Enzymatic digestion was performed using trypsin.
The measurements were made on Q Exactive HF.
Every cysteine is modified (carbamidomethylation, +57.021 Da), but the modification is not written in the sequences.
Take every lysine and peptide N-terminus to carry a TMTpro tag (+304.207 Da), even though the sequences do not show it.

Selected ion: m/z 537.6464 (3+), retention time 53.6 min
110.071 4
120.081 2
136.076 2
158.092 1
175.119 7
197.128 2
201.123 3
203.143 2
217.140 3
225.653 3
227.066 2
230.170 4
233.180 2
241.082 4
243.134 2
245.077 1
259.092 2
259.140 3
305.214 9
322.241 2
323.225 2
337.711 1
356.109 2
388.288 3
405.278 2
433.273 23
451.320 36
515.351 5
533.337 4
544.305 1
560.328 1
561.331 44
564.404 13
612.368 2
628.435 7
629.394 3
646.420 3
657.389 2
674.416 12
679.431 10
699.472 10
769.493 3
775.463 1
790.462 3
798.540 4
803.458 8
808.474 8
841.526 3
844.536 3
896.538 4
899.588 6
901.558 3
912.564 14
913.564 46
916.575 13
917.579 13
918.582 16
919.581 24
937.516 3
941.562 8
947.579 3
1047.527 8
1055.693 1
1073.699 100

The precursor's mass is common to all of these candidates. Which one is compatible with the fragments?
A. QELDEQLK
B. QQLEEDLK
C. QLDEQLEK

Chosen: B (QQLEEDLK). Matched b and y ions stand at 4 for A, 10 for B and 2 for C.

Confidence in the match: 0.99
Matched peaks:
| m/z | ion |
|---|---|
| 305.214 | whole tag |
| 405.278 | a1 |
| 433.273 | b1 |
| 451.320 | y1 |
| 533.337 | a2 |
| 544.305 | b2-NH3 |
| 561.331 | b2 |
| 564.404 | y2 |
| 646.420 | a3 |
| 657.389 | b3-NH3 |
| 674.416 | b3 |
| 679.431 | y3 |
| 775.463 | a4 |
| 790.462 | y4-H2O |
| 803.458 | b4 |
| 808.474 | y4 |
| 937.516 | y5 |
| 1047.527 | b6 |